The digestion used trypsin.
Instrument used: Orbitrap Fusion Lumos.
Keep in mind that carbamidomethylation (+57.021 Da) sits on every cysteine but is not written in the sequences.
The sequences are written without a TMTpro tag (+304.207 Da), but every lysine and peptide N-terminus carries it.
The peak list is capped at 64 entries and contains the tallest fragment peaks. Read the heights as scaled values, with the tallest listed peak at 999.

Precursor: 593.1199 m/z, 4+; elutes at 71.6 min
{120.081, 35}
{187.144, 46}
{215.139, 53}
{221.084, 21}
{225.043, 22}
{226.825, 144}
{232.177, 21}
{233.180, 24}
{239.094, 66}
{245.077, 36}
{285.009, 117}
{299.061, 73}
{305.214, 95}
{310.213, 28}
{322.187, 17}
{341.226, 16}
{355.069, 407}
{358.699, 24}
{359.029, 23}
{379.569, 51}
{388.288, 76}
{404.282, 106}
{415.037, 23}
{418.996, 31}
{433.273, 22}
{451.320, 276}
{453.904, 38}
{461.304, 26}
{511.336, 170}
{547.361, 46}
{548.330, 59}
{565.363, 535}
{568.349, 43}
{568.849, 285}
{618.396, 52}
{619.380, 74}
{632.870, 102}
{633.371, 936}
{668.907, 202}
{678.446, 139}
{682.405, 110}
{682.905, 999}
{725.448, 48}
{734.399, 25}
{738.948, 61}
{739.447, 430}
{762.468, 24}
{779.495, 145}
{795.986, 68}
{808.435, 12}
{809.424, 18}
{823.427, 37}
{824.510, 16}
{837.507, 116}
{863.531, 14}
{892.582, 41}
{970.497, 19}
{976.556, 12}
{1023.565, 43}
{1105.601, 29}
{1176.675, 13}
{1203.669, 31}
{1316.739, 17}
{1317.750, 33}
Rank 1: VQGKDEVILTLNK (0.99)
Mods: only the fixed ones
Elemental formula: C88[13C]21H188N20[15N]6O30
Bonds covered: 10 of 12
What each peak is:
  187.144 int(LT-CO)
  215.139 int(LT)
  245.077 int(DE)
  305.214 cleaved tag
  404.282 b1
  451.320 y1
  511.336 b4++
  565.363 y2
  568.849 b5++
  633.371 b6++
  678.446 y3
  682.905 b7++
  734.399 int(GKDE)
  739.447 b8++
  762.468 y4-NH3
  779.495 y4
  795.986 b9++
  837.507 b10-H2O++
  892.582 y5